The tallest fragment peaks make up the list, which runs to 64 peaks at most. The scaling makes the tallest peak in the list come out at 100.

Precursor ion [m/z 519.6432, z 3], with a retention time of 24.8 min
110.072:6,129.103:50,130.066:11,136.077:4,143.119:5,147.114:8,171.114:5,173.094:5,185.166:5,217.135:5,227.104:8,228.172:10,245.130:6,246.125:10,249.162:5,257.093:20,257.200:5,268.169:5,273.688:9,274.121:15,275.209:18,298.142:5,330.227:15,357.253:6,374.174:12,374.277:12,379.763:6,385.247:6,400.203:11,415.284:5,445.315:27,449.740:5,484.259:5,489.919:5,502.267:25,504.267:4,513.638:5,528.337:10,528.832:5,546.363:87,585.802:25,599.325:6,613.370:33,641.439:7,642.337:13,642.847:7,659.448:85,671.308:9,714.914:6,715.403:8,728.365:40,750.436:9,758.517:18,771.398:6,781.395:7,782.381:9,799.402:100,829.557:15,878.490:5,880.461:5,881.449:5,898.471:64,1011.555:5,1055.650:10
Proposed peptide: KPFEPEAVLTAVKK [0.99]
Monoisotopic mass: 1555.8974 Da
Protein match: Response regulator (C3Y92_14665, A0A4P6I3E0)
Position in protein: 101-114
Observed mass: 1555.908 Da
Assignments: 129.10 y(1)-H2O | 143.12 internal AV-CO | 147.11 y(1) | 171.11 internal AV | 173.09 internal TA | 217.14 internal PF-CO | 227.10 internal EP | 228.17 internal VK | 245.13 internal PF | 257.20 y(2)-H2O | 273.69 y(5)++ | 275.21 y(2) | 298.14 internal PEA | 330.23 y(6)++ | 357.25 y(3)-NH3 | 374.17 internal PFE | 374.28 y(3) | 379.76 y(7)++ | 385.25 internal AVLT | 400.20 b(7)++ | 415.28 y(8)++ | 445.32 y(4) | 449.74 b(8)++ | 484.26 b(4)-H2O | 502.27 b(4) | 513.64 prec-H2O+++ | 546.36 y(5) | 599.33 b(5) | 641.44 y(6)-H2O | 659.45 y(6) | 671.31 internal PFEPEA | 714.91 y(13)++ | 728.37 b(6) | 758.52 y(7) | 781.40 b(7)-H2O | 782.38 b(7)-NH3 | 799.40 b(7) | 829.56 y(8) | 880.46 b(8)-H2O | 881.45 b(8)-NH3 | 898.47 b(8) | 1011.56 b(9) | 1055.65 y(10)

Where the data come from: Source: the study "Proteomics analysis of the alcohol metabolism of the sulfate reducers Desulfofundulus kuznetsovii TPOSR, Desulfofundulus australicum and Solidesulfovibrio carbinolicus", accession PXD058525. Experimental condition: material: cells; genotype: wild type; treatment: electron donor: methanol; dose: 20 mM; medium: sulfate basal medium with cobalt and vitamin B12; time: mid-exponential phase. The proteins were cleaved with trypsin. Spectra were recorded on Orbitrap Exploris 480 using HCD fragmentation.